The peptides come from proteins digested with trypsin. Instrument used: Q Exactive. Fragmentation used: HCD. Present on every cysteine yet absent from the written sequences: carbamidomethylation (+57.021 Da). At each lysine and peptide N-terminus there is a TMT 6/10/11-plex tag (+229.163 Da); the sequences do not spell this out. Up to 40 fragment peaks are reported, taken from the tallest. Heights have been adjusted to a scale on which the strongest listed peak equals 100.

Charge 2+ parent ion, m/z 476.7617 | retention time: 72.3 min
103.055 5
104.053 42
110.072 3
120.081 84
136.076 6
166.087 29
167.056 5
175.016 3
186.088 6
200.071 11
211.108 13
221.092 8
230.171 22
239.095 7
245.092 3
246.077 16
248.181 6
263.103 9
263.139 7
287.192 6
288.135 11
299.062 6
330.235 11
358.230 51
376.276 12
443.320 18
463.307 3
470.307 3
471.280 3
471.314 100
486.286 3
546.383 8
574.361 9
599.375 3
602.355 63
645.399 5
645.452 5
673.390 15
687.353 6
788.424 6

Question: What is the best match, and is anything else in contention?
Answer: GALMANF (98%)

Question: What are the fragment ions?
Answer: 104.053 [imm. M], 120.081 [imm. F], 166.087 [y1], 186.088 [internal AN], 230.171 [intact tag], 263.103 [y2-NH3], 287.192 [b1], 330.235 [a2], 358.230 [b2], 443.320 [a3], 471.314 [b3], 574.361 [a4], 602.355 [b4], 645.399 [a5], 673.390 [b5]

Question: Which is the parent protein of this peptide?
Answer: Aldehyde dehydrogenase 9 family, member A1a, tandem duplicate 2 (ALDH9A1, A0A669CND6), residues 286 to 292; number of other genes with the same peptide: 1.